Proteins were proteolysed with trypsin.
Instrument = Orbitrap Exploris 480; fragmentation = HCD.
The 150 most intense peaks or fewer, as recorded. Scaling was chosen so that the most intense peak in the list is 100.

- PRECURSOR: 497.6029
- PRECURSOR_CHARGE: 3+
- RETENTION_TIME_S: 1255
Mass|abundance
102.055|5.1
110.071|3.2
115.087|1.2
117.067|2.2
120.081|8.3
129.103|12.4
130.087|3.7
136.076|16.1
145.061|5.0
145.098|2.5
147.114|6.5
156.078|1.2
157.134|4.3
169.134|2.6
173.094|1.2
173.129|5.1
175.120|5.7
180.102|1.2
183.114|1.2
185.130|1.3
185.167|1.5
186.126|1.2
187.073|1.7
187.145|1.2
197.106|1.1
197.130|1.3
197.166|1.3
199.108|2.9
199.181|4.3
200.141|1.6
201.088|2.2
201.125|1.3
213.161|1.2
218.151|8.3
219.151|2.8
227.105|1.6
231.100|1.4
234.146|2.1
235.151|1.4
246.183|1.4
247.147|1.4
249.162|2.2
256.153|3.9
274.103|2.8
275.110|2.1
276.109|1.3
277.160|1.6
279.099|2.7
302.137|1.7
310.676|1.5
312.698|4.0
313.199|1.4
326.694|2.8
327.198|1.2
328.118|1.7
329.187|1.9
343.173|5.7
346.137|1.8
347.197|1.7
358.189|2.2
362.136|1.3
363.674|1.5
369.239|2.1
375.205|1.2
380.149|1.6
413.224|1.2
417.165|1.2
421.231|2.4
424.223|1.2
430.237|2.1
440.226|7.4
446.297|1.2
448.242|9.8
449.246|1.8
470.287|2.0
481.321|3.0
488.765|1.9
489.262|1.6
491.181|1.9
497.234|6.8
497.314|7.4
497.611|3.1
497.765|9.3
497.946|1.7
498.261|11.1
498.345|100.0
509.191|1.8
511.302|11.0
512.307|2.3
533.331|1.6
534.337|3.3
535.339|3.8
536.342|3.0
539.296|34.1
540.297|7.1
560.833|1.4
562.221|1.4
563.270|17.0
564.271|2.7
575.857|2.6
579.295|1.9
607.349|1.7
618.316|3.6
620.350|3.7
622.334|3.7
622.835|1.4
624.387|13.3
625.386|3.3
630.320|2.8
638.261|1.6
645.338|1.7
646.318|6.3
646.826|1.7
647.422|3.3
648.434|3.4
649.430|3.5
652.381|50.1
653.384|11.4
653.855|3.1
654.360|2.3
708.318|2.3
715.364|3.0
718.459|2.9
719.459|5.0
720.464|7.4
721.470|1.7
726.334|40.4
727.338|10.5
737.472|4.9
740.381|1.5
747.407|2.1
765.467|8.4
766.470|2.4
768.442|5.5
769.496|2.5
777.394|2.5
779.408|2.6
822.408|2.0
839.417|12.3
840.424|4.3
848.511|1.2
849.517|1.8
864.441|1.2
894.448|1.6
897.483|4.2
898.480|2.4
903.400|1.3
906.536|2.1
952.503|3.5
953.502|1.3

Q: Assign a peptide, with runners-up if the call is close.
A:
1) GREPVLIYDTEAK: firm

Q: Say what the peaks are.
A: 652.381: b(6), 726.334: y(6), 539.296: b(5), 563.270: y(5), 136.076: immonium Y, 624.387: a(6), 129.103: y(1)-H2O, 839.417: y(7), 653.384: b(6) iso1, 511.302: a(5), 727.338: y(6) iso1, 448.242: y(4), 765.467: b(7), 218.151: y(2), 440.226: b(4), 540.297: b(5) iso1, 147.114: y(1), 343.173: b(3), 102.055: immonium E, 737.472: a(7), 840.424: y(7) iso1, 130.087: y(1)-NH3, 952.503: y(8), 625.386: a(6) iso1, 199.108: internal EP-CO, 326.694: b(6)²⁺, 564.271: y(5) iso1, 279.099: internal YD, 169.134: internal PV-CO, 766.470: b(7) iso1, 708.318: y(6)-H2O, 512.307: a(5) iso1, 201.088: internal EA, 329.187: y(3)-H2O, 509.191: internal YDTE, 449.246: y(4) iso1, 302.137: internal TEA, 347.197: y(3), 227.105: internal EP, 380.149: internal YDT, 200.141: y(2)-H2O, 363.674: y(6)²⁺, 185.167: internal VL-CO, 231.100: internal TE, 197.130: internal PV, 953.502: y(8) iso1, 201.125: y(2)-NH3, 362.136: internal YDT-H2O, 213.161: internal VL, 417.165: internal DTEA, 327.198: b(6)²⁺ iso1, 173.094: internal EA-CO, 197.106: b(2)-NH3

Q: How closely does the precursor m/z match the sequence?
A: Referenced to the computed m/z of 497.5998, the error is +6.2 ppm.

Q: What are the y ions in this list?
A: y1, y2, y3, y4, y5, y6, y7 and y8.